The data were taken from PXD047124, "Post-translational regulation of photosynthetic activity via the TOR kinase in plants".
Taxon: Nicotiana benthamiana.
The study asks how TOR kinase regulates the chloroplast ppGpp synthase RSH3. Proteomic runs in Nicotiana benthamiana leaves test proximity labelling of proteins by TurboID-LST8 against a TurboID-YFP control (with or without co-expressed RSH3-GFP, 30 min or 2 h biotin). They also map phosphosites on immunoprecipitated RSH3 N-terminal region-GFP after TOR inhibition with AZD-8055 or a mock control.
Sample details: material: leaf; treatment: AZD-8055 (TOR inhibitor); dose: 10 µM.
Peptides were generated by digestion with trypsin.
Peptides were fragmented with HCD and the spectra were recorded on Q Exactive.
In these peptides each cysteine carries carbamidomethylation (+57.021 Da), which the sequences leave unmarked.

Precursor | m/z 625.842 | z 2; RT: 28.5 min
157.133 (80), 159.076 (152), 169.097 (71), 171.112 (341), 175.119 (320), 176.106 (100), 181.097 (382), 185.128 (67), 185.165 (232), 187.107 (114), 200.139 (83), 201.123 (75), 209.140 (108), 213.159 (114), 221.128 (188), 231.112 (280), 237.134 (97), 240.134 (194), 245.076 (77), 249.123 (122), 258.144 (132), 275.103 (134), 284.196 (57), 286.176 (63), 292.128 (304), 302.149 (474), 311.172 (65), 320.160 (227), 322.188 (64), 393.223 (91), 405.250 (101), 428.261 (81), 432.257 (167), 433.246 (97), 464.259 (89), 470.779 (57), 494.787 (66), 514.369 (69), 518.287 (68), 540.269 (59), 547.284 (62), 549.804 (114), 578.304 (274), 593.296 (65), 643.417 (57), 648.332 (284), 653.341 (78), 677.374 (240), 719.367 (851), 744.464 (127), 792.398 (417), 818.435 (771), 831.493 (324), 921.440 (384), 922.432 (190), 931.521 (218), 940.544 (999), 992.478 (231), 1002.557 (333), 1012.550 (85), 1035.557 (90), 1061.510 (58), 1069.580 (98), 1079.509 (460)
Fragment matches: 175.119 -> y1 +R; 432.257 -> y4 +VAS; 547.284 -> y5 +D; 648.332 -> y6 +T; 719.367 -> y7 +A; 818.435 -> y8 +V; 931.521 -> y9 +L; 1002.557 -> y10 +A; 249.123 -> b2 +FT; 320.160 -> b3 +A; 433.246 -> b4 +L; 231.112 -> b2-18; 302.149 -> b3-18; 221.128 -> a2; 405.250 -> a4; 240.134 -> internal VAS-18; 258.144 -> internal VAS; 284.196 -> internal ALV; 286.176 -> internal TAL
Match: FTALVATDVASR [medium, 75%]
Observed mass: 1249.669 Da